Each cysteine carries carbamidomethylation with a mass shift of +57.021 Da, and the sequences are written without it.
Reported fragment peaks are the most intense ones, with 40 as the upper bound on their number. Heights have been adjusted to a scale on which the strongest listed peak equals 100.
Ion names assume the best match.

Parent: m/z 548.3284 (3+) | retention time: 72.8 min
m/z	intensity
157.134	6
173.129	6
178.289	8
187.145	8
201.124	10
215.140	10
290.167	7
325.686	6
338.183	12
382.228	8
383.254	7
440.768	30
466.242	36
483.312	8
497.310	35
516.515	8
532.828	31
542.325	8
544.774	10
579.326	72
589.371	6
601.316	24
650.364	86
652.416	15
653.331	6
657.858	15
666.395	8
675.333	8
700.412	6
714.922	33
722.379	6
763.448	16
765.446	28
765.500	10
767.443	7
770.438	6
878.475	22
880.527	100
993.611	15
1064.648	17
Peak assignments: 338.183 y2, 466.242 y3, 579.326 y4, 290.167 y4^2+, 650.364 y5, 325.686 y5^2+, 763.448 y6, 382.228 y6^2+, 878.475 y7, 714.922 y12^2+, 765.446 y13^2+, 215.140 b2, 652.416 b6, 765.500 b7, 383.254 b7^2+, 880.527 b8, 440.768 b8^2+, 993.611 b9, 497.310 b9^2+, 1064.648 b10, 532.828 b10^2+, 589.371 b11^2+, 187.145 a2, 542.325 precursor-H2O^3+
Interpretation: LTARPILDIALQYR
Assignment confidence: 0.99
Also possible: none
PTMs: none
Molecular formula: C75H127N21O20
Theoretical neutral mass: 1641.9566 Da
Error: +4.1 ppm
Matched intensity: 81%
Protein match: Right origin-binding protein (rob, P0ACI1)

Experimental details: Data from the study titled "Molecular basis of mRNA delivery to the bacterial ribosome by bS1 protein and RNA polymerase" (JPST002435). The sample was prepared from Escherichia coli. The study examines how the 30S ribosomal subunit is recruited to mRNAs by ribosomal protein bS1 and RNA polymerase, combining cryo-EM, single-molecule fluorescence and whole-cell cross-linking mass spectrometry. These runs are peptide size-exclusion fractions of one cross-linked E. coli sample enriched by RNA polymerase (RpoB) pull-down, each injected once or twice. Sample conditions: fraction: peptide SEC fraction 9. The digestion used trypsin. Instrument used: Orbitrap Fusion Lumos. Fragmentation used: HCD.